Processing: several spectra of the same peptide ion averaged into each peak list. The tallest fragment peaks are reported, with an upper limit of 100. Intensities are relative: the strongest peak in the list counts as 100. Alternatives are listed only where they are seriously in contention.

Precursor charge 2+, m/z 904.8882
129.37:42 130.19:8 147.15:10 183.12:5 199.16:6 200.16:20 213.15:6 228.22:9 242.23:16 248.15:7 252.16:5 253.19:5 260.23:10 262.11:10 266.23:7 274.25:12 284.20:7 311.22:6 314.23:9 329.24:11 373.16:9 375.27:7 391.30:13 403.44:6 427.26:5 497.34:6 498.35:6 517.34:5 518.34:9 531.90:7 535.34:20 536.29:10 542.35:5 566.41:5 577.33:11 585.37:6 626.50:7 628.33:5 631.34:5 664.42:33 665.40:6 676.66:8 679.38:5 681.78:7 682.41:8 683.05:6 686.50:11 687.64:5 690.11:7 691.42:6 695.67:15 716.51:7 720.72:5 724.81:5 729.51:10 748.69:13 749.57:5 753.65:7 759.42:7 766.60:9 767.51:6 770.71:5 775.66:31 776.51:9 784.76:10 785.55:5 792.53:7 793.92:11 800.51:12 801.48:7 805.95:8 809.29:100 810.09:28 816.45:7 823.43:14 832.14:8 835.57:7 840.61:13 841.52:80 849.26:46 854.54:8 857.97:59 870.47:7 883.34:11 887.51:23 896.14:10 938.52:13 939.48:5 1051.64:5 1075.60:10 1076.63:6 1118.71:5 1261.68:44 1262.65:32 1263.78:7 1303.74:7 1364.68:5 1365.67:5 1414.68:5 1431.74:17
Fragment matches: 147.15 -> y1 | 199.16 -> b2 | 242.23 -> y2-H2O | 260.23 -> y2 | 314.23 -> b3 | 375.27 -> y3 | 427.26 -> b4-H2O | 585.37 -> b6-H2O | 683.05 -> y12²⁺ | 686.50 -> y6 | 687.64 -> y6+i | 748.69 -> y13²⁺ | 775.66 -> b14²⁺ | 805.95 -> y14²⁺ | 854.54 -> y15²⁺ | 896.14 -> precursor-H2O²⁺ | 938.52 -> y8 | 939.48 -> y8+i | 1075.60 -> y9 | 1076.63 -> y9+i | 1364.68 -> y12 | 1365.67 -> y12+i
Suggested sequence: TPDMSAMHHDSSHDLK (prob. 90%)
Modified residues: none
Calculated mass: 1807.7618 Da
Order not fixed by the main ion series: S5-M7, H9-D10, S11-H13

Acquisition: Sample source (organism): Zea mays. Fragmentation mode: HCD. Fragments were measured at unit resolution, so match them within 0.5 m/z.